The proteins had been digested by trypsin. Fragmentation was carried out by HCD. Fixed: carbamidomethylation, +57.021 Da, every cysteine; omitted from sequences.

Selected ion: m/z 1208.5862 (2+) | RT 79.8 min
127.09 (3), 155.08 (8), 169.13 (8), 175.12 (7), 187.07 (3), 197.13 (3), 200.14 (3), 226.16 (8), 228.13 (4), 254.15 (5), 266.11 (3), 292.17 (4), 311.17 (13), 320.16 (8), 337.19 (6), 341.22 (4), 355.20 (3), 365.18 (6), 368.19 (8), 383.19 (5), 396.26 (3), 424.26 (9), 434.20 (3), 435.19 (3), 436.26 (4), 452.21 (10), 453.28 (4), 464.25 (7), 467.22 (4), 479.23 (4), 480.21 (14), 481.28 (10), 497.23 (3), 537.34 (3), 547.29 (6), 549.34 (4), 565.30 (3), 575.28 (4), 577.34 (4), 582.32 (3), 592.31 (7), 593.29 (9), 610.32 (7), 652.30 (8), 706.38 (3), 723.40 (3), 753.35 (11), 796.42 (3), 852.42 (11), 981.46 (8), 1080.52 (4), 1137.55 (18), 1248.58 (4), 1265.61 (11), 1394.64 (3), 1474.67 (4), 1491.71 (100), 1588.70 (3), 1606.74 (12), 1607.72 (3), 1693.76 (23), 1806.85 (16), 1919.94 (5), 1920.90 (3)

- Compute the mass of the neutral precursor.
  Neutral mass: 2415.158 Da; formula: (m/z − 1.00728) × 2.

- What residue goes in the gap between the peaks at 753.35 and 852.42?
  The interval measures 99.07 and matches valine (V), residue mass 99.07.

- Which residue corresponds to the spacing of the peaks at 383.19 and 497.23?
  Peak-to-peak difference 114.04; matches asparagine (N), residue mass 114.04.

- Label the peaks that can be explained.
  m/z 175.12: y1
m/z 467.22: y3
m/z 652.30: y5
m/z 753.35: y6
m/z 852.42: y7
m/z 981.46: y8
m/z 1080.52: y9
m/z 1137.55: y10
m/z 1265.61: y11
m/z 1491.71: y13
m/z 1606.74: y14
m/z 1693.76: y15
m/z 1806.85: y16
m/z 1919.94: y17
m/z 187.07: b2
m/z 383.19: b4
m/z 497.23: b5
m/z 610.32: b6
m/z 723.40: b7
m/z 1248.58: y11-NH3
m/z 1474.67: y13-NH3
m/z 266.11: b3-H2O
m/z 365.18: b4-H2O
m/z 479.23: b5-H2O
m/z 480.21: b5-NH3
m/z 592.31: b6-H2O
m/z 593.29: b6-NH3
m/z 706.38: b7-NH3
m/z 355.20: a4
m/z 582.32: a6
m/z 127.09: internal GP-CO
m/z 155.08: internal GP
m/z 169.13: internal PV-CO
m/z 197.13: internal PV
m/z 200.14: internal NL-CO
m/z 228.13: internal NL
m/z 254.15: internal GPV
m/z 311.17: internal PVN
m/z 341.22: internal NLL
m/z 368.19: internal GPVN
m/z 424.26: internal PVNL
m/z 537.34: internal PVNLL

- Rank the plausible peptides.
  Q[+0.9840]GPVNLLSDPEQGVEVTGQYER (99%)